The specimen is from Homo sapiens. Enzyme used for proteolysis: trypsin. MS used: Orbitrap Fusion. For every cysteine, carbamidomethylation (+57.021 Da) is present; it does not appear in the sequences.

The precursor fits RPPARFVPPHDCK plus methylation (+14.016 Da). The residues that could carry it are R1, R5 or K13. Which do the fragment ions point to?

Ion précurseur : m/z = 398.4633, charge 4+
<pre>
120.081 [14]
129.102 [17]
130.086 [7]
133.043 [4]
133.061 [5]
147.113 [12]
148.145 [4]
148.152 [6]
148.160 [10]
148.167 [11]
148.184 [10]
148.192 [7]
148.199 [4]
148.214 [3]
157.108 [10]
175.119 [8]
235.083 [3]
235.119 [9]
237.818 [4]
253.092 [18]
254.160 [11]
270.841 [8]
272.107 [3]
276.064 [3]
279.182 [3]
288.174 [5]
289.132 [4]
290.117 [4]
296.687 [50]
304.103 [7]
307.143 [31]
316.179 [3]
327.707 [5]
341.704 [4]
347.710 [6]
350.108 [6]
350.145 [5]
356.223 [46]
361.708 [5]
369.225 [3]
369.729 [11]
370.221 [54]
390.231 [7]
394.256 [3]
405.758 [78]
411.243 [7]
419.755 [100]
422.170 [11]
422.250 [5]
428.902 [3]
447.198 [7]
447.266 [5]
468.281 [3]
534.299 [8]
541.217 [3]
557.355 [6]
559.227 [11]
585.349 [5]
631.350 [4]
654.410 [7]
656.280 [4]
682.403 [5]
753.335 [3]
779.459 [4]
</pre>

Looking at b2 at 254.160 and b4 at 422.250, the match is with R5, not with R1. b5++ at 296.687, b6++ at 370.221 and b7++ at 419.755: consistent with R5, not with K13. The modified residue is R5: RPPAR(me)FVPPHDCK.

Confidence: 90%
Peak labels: 120.081 imm. F, 129.102 y1-H2O, 130.086 y1-NH3, 133.043 imm. C(cam), 147.113 y1, 235.119 internal PH, 253.092 internal HD, 254.160 b2, 276.064 internal DC, 288.174 b5-NH3++, 289.132 y2-H2O, 290.117 y2-NH3, 296.687 b5++, 307.143 y2, 350.145 internal PHD, 361.708 b6-NH3++, 370.221 b6++, 394.256 a4, 411.243 b7-NH3++, 419.755 b7++, 422.170 y3, 422.250 b4, 428.902 b11+++, 447.198 internal PPHD, 468.281 b8++, 541.217 y4-H2O, 559.227 y4, 585.349 internal PAR(me)FV, 656.280 y5, 682.403 internal PPAR(me)FV, 753.335 y6